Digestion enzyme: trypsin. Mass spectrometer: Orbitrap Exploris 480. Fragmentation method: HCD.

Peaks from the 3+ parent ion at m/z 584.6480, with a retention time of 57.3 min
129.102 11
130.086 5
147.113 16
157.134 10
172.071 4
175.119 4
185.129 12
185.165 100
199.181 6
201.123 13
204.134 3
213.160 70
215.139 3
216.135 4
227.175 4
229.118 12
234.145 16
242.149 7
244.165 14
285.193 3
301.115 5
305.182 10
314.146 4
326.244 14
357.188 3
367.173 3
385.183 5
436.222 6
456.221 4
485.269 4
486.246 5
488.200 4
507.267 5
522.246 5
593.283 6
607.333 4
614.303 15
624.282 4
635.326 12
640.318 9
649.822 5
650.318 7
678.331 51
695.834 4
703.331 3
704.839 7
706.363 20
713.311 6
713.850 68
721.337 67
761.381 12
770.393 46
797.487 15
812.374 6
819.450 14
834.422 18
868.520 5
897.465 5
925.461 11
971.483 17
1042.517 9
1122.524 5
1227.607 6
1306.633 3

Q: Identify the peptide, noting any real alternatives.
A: VIIAGAGGAAHLPGMMASK
Match probability: 99%
Could also be: none

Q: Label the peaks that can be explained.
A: y1-H2O at 129.102, y1-NH3 at 130.086, y1 at 147.113, internal IA-CO at 157.134, internal IA at 185.129, a2 at 185.165, internal II-CO at 199.181, b2 at 213.160, y2-H2O at 216.135, internal II at 227.175, y2 at 234.145, internal IAG at 242.149, y3 at 305.182, b3 at 326.244, y4 at 436.222, y9++ at 486.246, internal PGMMA at 488.200, y13++ at 614.303, y6 at 624.282, y14++ at 649.822, y15++ at 678.331, y7-H2O at 703.331, y16-H2O++ at 704.839, y16++ at 713.850, y7 at 721.337, y17-H2O++ at 761.381, y17++ at 770.393, y8 at 834.422, y9 at 971.483, y10 at 1042.517, y13 at 1227.607

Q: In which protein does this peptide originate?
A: N5-carboxyaminoimidazole ribonucleotide mutase (purE, A1B450), residues 64 to 82.

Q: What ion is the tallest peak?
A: The annotation at m/z 185.165 is a2, which stands for the first 2 residues (VI), charge 1+, minus CO.

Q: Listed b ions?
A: b2 and b3.

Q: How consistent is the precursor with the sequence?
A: Against the calculated m/z of 584.6480, the error is 0.0 ppm.